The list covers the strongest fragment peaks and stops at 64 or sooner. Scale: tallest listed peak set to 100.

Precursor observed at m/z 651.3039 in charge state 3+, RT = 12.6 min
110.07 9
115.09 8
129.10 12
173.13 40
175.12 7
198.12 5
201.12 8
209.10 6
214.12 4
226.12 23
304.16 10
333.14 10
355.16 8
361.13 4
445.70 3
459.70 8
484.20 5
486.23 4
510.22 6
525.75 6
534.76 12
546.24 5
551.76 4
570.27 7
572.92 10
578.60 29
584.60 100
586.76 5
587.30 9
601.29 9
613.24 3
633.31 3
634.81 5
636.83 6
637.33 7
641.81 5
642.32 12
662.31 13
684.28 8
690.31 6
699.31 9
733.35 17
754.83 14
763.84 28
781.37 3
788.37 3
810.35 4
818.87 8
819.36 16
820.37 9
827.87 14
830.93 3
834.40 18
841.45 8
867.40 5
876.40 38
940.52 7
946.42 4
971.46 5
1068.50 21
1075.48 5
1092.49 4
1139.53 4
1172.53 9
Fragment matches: y1 = 175.12, y2 = 304.16, y6 = 662.31, y7 = 733.35, y8 = 834.40, y9 = 971.46, y9++ = 486.23, y10 = 1068.50, y10++ = 534.76, y11 = 1139.53, y11++ = 570.27, y13++ = 699.31, y14++ = 763.84, y15++ = 827.87, y16++ = 876.40, y16+++ = 584.60, b2 = 201.12, y10-H2O++ = 525.75, y13-H2O++ = 690.31, y14-H2O++ = 754.83, y15-H2O++ = 818.87, y15-NH3++ = 819.36, y16-H2O++ = 867.40, a2 = 173.13, int. PQ-CO = 198.12, int. PQ = 226.12, int. PQE = 355.16, int. PQEEE = 613.24, int. PQEEEA = 684.28, immonium H = 110.07
Sequences that fit:
1. SLPQEEEAPHTAGTAEER (0.99)
Modified residues: none; Formula: C80H126N24O33; Calculated monoisotopic mass: 1950.8919 Da; Error: -1.0 ppm; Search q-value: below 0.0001; Organism: Akkermansia muciniphila; Observed mass: 1950.890 Da; Stretches of unproven order: S1-L2, G13-E16

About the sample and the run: The origin of the sample is Akkermansia muciniphila ATCC BAA-835. The sample: strain: MucT (ATCC BAA-835); material: cells; medium: basal medium; treatment: vehicle control; time: 12 h. Enzyme: trypsin. How were the spectra acquired? On Orbitrap Exploris 480, using HCD.